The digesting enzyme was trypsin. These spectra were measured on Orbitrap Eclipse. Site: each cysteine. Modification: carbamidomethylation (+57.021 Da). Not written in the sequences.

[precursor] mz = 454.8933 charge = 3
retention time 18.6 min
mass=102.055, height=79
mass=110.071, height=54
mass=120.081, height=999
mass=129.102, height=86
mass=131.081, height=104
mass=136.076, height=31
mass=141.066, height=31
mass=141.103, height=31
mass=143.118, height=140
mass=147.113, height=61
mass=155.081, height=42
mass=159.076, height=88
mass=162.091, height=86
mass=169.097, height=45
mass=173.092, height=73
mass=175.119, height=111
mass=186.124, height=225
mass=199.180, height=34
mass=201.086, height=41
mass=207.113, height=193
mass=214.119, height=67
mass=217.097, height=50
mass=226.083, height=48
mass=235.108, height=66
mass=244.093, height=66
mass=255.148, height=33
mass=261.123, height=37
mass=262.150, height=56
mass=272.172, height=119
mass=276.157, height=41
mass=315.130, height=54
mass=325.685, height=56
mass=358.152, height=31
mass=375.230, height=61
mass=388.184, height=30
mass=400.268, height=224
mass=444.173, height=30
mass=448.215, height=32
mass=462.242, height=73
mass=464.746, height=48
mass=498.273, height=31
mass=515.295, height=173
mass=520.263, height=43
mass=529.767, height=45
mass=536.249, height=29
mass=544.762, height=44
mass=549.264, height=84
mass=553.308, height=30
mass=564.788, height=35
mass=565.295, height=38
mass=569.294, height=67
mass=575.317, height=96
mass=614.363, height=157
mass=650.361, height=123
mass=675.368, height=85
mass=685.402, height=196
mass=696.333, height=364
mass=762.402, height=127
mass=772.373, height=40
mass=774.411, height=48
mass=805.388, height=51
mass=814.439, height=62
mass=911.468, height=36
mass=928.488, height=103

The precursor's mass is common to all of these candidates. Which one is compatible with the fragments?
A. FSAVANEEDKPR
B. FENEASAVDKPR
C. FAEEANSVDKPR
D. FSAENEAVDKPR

Option D, FSAENEAVDKPR.

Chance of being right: 0.99
Matched peaks:
  102.055 imm E
  120.081 imm F
  131.081 internal-SA-CO
  141.066 internal-SA-H2O
  159.076 internal-SA
  173.092 internal-AE-CO
  175.119 y1
  201.086 internal-AE
  207.113 a2
  217.097 b2-H2O
  226.083 internal-EN-H2O
  235.108 b2
  244.093 internal-EN
  255.148 y2-NH3
  272.172 y2
  315.130 internal-AEN
  400.268 y3
  444.173 internal-AENE
  464.746 y8²⁺
  498.273 y4-NH3
  515.295 y4
  520.263 y9-H2O²⁺
  564.788 y10²⁺
  565.295 y10²⁺+i
  614.363 y5
  685.402 y6
  814.439 y7
  911.468 y8-NH3
  928.488 y8